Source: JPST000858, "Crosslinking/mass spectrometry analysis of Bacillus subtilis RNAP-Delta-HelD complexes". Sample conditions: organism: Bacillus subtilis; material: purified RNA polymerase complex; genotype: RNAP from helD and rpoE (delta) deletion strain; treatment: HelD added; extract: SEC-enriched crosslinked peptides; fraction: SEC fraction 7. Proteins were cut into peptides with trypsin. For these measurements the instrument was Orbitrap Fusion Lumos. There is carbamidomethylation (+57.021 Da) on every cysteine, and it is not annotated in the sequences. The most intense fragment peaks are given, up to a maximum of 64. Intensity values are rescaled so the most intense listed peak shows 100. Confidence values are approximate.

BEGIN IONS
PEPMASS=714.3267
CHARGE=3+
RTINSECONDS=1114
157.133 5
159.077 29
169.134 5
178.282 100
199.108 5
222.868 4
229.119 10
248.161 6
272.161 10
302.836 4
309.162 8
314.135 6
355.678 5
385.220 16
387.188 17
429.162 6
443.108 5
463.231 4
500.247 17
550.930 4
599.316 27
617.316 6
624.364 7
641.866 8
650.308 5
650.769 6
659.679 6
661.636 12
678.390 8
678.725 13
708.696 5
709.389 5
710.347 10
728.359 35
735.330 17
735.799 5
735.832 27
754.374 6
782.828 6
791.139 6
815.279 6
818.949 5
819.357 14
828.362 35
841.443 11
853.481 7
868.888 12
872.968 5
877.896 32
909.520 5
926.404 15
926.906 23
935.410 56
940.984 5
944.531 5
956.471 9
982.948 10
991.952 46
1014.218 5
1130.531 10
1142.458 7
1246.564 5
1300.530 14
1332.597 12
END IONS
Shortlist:
* SALDVGEHSDSSDIEVDHTK | high
Modifications: none
Elemental formula: C87H137N25O38
Calculated mass: 2139.9556 Da
Error: +1.2 ppm
Cleavages seen: 14 of 19
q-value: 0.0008
Measured neutral mass: 2139.958 Da
Annotation: 159.077 = b2; 229.119 = int(LD); 248.161 = y2; 272.161 = b3; 355.678 = y6-H2O 2+; 385.220 = y3; 387.188 = b4; 500.247 = y4; 599.316 = y5; 650.769 = b13 2+; 661.636 = y18 3+; 710.347 = y6-H2O; 728.359 = y6; 735.330 = y13 2+; 735.832 = y13 2+ isotope; 819.357 = y15-H2O 2+; 828.362 = y15 2+; 841.443 = y7; 868.888 = y16-H2O 2+; 877.896 = y16 2+; 926.404 = y17-H2O 2+; 926.906 = y17-H2O 2+ isotope; 935.410 = y17 2+; 956.471 = y8; 982.948 = y18-H2O 2+; 991.952 = y18 2+; 1130.531 = y10; 1300.530 = b13; 1332.597 = y12